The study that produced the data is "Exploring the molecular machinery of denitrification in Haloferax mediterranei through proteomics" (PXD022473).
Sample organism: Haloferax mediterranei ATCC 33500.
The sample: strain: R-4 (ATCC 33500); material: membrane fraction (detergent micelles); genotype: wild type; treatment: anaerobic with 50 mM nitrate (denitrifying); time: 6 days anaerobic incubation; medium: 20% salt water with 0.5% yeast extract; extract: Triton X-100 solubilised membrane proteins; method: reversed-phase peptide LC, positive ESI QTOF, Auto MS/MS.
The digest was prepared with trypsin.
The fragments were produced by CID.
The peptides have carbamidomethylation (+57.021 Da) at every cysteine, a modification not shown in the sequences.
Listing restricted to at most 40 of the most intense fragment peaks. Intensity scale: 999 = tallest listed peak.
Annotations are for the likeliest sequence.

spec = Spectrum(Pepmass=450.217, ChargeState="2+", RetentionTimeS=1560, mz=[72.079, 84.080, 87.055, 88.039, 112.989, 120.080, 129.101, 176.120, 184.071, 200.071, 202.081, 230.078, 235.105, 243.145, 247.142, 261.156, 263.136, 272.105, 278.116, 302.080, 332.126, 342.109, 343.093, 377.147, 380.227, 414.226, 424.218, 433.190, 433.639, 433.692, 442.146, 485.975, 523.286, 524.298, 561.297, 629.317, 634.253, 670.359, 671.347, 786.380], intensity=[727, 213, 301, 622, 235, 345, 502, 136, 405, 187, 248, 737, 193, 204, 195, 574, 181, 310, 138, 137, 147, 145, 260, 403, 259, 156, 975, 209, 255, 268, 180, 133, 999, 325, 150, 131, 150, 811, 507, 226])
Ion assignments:
| m/z | ion |
|---|---|
| 261.16 | y2 |
| 424.22 | y3 |
| 523.29 | y4 |
| 670.36 | y5 |
| 230.08 | b2 |
| 377.15 | b3 |
| 129.10 | y1-H2O |
| 243.15 | y2-H2O |
| 87.06 | a1 |
| 202.08 | a2 |
| 247.14 | internal FV |
| 278.12 | internal YN |
| 72.08 | immonium V |
| 84.08 | immonium K-NH3 |
| 88.04 | immonium D |
| 120.08 | immonium F |
Proposed peptides:
* NDFVYNK [0.98]
Calculated monoisotopic mass: 898.4185 Da
Matched intensity: 60%
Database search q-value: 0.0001
Organism: Haloferax mediterranei
Observed mass: 898.419 Da
Stretches of unproven order: N1-D2, N6-K7